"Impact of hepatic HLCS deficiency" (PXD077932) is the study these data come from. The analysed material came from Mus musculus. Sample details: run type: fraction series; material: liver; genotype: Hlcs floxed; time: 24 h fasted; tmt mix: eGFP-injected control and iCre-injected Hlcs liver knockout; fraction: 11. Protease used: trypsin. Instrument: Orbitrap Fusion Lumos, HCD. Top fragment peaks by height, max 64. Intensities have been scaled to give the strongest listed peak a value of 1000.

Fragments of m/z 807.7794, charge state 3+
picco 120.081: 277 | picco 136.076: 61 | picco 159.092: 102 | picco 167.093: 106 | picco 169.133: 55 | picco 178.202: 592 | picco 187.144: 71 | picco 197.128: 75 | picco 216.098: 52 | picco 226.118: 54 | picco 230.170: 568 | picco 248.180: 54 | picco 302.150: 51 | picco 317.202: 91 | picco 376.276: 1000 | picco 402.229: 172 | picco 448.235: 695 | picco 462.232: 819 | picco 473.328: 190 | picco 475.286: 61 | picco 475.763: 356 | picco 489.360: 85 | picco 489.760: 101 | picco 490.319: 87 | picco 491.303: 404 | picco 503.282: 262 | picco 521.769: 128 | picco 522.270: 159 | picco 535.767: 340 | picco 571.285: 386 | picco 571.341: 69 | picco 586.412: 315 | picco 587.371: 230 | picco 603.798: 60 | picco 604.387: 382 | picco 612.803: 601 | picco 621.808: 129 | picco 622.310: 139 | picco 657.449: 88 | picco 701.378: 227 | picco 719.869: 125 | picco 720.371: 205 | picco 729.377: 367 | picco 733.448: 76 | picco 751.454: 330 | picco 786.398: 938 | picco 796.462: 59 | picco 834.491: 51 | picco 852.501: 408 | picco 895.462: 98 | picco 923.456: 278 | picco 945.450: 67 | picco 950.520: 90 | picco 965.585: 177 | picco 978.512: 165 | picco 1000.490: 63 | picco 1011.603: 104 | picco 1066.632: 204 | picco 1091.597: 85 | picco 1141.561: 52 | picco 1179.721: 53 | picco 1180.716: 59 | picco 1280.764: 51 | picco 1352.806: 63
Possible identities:
1. [+229.1629]-SWPEGHFATITLTFIDK[+229.1629], very strong, 99%
Elemental formula: C109[13C]8H175N23[15N]2O30
Share of listed intensity explained: 67%
Neutral mass: 2420.316 Da
Order taken from the database: P3-E4
Matched peaks: imm(F) = 120.081, imm(W) = 159.092, cleaved tag = 230.170, b1 = 317.202, y1 = 376.276, b6++ = 462.232, a2 = 475.286, y2 = 491.303, b2 = 503.282, b7++ = 535.767, b8++ = 571.285, y3 = 604.387, b9-H2O++ = 612.803, b9++ = 621.808, b9++ M+1 = 622.310, a4 = 701.378, b11-H2O++ = 719.869, b11-H2O++ M+1 = 720.371, b4 = 729.377, y4-H2O = 733.448, y4 = 751.454, b5 = 786.398, y5-H2O = 834.491, y5 = 852.501, a6 = 895.462, b6 = 923.456, y6 = 965.585, y7 = 1066.632, b8 = 1141.561, y8 = 1179.721, y8 M+1 = 1180.716, y9 = 1280.764